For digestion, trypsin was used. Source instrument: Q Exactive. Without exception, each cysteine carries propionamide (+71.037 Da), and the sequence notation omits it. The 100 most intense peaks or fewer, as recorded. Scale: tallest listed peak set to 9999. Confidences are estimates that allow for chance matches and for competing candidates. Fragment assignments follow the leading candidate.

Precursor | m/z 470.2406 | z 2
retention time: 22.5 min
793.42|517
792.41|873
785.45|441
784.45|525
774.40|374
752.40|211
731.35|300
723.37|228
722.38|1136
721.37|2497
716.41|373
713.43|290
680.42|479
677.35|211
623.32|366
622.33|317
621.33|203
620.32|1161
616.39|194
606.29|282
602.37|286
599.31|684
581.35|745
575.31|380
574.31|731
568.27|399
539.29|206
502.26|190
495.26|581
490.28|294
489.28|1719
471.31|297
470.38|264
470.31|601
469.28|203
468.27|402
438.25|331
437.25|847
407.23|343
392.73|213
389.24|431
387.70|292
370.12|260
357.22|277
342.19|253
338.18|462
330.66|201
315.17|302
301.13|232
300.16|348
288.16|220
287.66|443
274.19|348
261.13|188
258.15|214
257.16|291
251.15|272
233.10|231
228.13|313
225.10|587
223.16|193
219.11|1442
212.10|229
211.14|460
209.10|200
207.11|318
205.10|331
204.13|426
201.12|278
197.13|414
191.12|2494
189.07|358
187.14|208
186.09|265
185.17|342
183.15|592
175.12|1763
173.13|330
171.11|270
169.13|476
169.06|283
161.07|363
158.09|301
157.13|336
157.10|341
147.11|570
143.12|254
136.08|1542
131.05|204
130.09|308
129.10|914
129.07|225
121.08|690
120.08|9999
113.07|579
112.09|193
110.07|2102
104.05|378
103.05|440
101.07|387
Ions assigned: 175.12 y1 | 274.19 y2 | 489.28 y4 | 620.32 y5 | 721.37 y6 | 792.41 y7 | 219.11 b2 | 158.09 y1-17 | 257.16 y2-17 | 774.40 y7-18 | 387.70 y7-18^2 | 191.12 a2 | 205.10 int(TM-28) | 233.10 int(TM) | 315.17 int(TNV) | 104.05 imm M | 112.09 imm R-17 | 120.08 imm F | 121.08 imm F isotope | 490.28 y4 isotope | 621.33 y5 isotope | 722.38 y6 isotope | 723.37 y6 2nd isotope
Likeliest peptide: FATMTNVR
Estimated confidence: 0.99
Could also be: n/a
Modified residues: none | Error: +2.4 ppm | Intensity explained: 47% | Residues whose order the peaks leave open: T5-N6